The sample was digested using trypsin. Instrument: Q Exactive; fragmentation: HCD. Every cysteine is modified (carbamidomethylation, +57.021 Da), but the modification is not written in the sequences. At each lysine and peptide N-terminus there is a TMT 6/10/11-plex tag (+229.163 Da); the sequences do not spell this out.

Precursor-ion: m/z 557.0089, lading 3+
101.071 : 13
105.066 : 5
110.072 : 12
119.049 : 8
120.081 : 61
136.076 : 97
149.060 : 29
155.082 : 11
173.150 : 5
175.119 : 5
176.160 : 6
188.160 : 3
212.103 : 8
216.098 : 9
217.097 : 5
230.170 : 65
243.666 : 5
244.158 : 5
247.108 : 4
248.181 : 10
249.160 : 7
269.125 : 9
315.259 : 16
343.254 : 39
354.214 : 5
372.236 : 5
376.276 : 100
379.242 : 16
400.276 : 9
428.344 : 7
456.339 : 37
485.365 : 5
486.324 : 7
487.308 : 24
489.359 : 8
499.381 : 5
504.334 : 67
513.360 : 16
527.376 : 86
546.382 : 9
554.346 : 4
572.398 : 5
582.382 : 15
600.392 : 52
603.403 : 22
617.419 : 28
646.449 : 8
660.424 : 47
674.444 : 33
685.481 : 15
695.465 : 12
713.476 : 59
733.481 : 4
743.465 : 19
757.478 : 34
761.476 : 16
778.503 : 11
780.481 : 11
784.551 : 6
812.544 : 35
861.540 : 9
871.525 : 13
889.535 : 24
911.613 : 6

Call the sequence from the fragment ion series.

Since the precursor at m/z 557.0089 has charge 3+, its neutral mass is 1668.005 Da.

y series from the C-terminal end, starting value H2O + H+ (19.018):
y1 376.276: +357.258 = K(+229.16)
y2 504.334: +128.058 = Q
y3 617.419: +113.085 = L/I
y4 780.481: +163.062 = Y
Taking the last y ion from MH+ leaves 888.53 = a gap (residues unknown)

The b series goes from the N-terminus, and its starting value is a proton (1.007):
b1 343.254: +342.247 = L/I with the terminal +229.16
b2 456.339: +113.085 = L/I
b3 527.376: +71.037 = A
b4 674.444: +147.068 = F
b5 761.476: +87.032 = S
b6 889.535: +128.059 = Q

This spectrum was matched to LIAFSQYLQK, which has a computed mass of 1668.002 Da. Telling L from I takes more than these masses.

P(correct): 99%
Assignments: 101.071: immonium Q; 120.081: immonium F; 136.076: immonium Y; 216.098: int(SQ); 230.170: tag ion; 244.158: y2-NH3²⁺; 315.259: a1; 343.254: b1; 376.276: y1; 428.344: a2; 456.339: b2; 486.324: y2-H2O; 487.308: y2-NH3; 499.381: a3; 504.334: y2; 527.376: b3; 600.392: y3-NH3; 617.419: y3; 646.449: a4; 674.444: b4; 733.481: a5; 743.465: b5-H2O; 761.476: b5; 780.481: y4; 861.540: a6; 871.525: b6-H2O; 889.535: b6